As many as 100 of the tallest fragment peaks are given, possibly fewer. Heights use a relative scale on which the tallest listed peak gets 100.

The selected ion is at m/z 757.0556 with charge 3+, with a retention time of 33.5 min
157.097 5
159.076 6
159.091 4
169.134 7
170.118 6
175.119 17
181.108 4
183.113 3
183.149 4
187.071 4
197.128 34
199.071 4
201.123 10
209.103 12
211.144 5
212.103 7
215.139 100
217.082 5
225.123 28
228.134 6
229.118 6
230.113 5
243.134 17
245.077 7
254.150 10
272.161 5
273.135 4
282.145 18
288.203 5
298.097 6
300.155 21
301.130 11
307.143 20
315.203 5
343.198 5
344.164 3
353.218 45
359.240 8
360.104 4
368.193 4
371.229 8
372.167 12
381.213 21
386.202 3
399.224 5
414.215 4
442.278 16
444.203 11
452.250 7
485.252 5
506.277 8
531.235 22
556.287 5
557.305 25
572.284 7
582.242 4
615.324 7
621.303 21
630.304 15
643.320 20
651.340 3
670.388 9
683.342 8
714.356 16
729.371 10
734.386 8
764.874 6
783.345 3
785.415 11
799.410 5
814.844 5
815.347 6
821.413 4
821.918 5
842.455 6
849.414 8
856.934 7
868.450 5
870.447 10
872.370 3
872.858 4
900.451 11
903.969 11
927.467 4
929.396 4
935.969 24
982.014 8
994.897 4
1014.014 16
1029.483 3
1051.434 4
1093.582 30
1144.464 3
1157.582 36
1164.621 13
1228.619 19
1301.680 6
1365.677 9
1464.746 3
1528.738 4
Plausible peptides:
#1 EIGVASAIYHAPAM[Oxidation]IVVSHC[Carbamidomethyl]K | 99%
Elemental formula: C100H161N27O29S2
Monoisotopic mass: 2268.1395 Da
Error: +2.4 ppm
Matched intensity: 61%
Cleavages seen: 16 of 20
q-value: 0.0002
Source protein: Ferredoxin (TEPIRE1_2804, F4LV52)
Location: 131-151
Precursor neutral mass: 2268.145 Da
Residues the ladder does not order: E1-I2, P12-M14, C20-K21
Explained peaks: y2 (307.143); y3 (444.203); y4 (531.235); y5 (630.304); y6 (729.371); y7 (842.455); y10 (1157.582); y11 (1228.619); y12 (1365.677); y12²⁺ (683.342); y13 (1528.738); y13²⁺ (764.874); y14²⁺ (821.413); y15²⁺ (856.934); y16²⁺ (900.451); y17²⁺ (935.969); y19²⁺ (1014.014); b2 (243.134); b3 (300.155); b4 (399.224); b14²⁺ (714.356); b19²⁺ (982.014); y10-CH4SO (1093.582); y11-CH4SO (1164.621); y12-CH4SO (1301.680); y12-CH4SO²⁺ (651.340); y13-CH4SO (1464.746); y16-CH4SO²⁺ (868.450); y17-CH4SO²⁺ (903.969); b2-H2O (225.123); b3-H2O (282.145); b4-H2O (381.213); b5-H2O (452.250); a2 (215.139); a3 (272.161); a4 (371.229); int(GV) (157.097); int(AS) (159.076); int(HA-CO) (181.108); int(HA) (209.103); int(ASA-H2O) (212.103); int(GVA) (228.134); int(ASA) (230.113); int(YH-CO) (273.135); int(HC[Carbamidomethyl]) (298.097); int(YH) (301.130); int(ASAI) (343.198); int(YHA) (372.167); int(IYH) (414.215); int(AIYH) (485.252); y14²⁺ iso1 (821.918)
Further peaks fit a co-eluting peptide: IPVM[Oxidation]GHADGIC[Carbamidomethyl]HC[Carbamidomethyl]YIDEDADIDM[Oxidation]AIR/4 at m/z 755.58, with y1 (175.119); b2 (211.144); y2 (288.203); y3 (359.240); y4 (506.277); y5 (621.303); y6 (734.386); y7 (849.414)

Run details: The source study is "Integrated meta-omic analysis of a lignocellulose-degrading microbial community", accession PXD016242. Digested with trypsin. MS/MS on Q Exactive, fragmentation by HCD.